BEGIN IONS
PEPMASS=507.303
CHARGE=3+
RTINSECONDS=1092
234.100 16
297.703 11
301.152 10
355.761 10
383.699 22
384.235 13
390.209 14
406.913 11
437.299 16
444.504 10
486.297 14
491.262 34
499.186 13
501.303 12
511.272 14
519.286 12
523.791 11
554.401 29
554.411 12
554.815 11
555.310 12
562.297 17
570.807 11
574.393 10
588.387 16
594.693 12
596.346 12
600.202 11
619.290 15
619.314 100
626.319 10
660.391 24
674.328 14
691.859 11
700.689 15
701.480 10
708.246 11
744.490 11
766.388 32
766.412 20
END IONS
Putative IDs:
1. TVKKIAIFGATGRTG 99%
PTMs: none
Molecular formula: C68H118N20O19
Calculated monoisotopic mass: 1518.8882 Da
Protein match: Flavin reductase (NADPH) (Blvrb, Q923D2)
Precursor neutral mass: 1518.887 Da
Order taken from the database: T1-V2, K4-I7, G12-G15
Fragment assignments: y4 (390.209); y5 (491.262); y6 (562.297); y7 (619.314); y8 (766.388); y8^2+ (383.699); y12^2+ (596.346); y13^2+ (660.391); y7-18^2+ (301.152); y11-17^2+ (523.791); p-18^3+ (501.303)

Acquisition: Sample source (organism): Mus musculus. Sample details: material: liver; extract: endogenous peptide extract. Keep in mind that nobody digested this sample with a protease before measuring it. Acquisition was done on timsTOF HT.